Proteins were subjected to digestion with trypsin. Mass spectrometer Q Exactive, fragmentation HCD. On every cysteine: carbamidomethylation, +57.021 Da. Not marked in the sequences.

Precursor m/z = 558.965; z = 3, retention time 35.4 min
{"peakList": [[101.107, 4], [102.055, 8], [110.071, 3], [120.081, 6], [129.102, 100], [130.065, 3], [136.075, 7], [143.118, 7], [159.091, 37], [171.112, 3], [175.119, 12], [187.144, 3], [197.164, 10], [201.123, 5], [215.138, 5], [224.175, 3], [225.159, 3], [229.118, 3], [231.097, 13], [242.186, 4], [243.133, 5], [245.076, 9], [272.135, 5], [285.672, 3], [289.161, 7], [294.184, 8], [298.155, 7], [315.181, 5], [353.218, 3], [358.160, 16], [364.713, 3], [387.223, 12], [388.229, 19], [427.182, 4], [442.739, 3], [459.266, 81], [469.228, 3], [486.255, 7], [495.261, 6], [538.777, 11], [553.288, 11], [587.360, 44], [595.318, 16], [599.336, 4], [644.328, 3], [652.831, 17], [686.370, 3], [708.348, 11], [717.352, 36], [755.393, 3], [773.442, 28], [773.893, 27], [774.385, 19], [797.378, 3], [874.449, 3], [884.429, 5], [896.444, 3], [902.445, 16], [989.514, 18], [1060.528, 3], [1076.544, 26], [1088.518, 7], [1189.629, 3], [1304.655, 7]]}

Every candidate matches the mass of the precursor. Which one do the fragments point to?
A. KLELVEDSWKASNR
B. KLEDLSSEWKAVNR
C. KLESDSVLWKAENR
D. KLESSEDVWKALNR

B, KLEDLSSEWKAVNR. How many b and y ions does each candidate match? 7 for A, 25 for B, 7 for C and 7 for D.

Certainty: near certain
Labelled peaks:
ion	m/z
a(1)	101.107
E immonium	102.055
internal AV-CO	143.118
W immonium	159.091
internal AV	171.112
y(1)	175.119
internal LS	201.123
internal LE-CO	215.138
b(2)-H2O	224.175
b(2)-NH3	225.159
internal DL	229.118
b(2)	242.186
internal LE	243.133
internal ED	245.076
y(2)-NH3	272.135
y(5)-NH3²⁺	285.672
y(2)	289.161
y(5)²⁺	294.184
internal WK	315.181
b(3)-H2O	353.218
internal LED	358.160
y(6)²⁺	387.223
y(3)	388.229
y(7)-H2O²⁺	442.739
y(4)	459.266
b(4)-NH3	469.228
b(4)	486.255
y(8)²⁺	495.261
y(9)²⁺	538.777
p-NH3³⁺	553.288
y(5)	587.360
y(10)²⁺	595.318
b(5)	599.336
b(11)²⁺	644.328
y(11)²⁺	652.831
b(6)	686.370
y(12)-H2O²⁺	708.348
y(12)²⁺	717.352
b(7)-H2O	755.393
y(6)	773.442
y(13)²⁺	773.893
a(8)	874.449
b(8)-H2O	884.429
b(8)	902.445
y(8)	989.514
a(9)	1060.528
y(9)	1076.544
b(9)	1088.518
y(10)	1189.629
y(11)	1304.655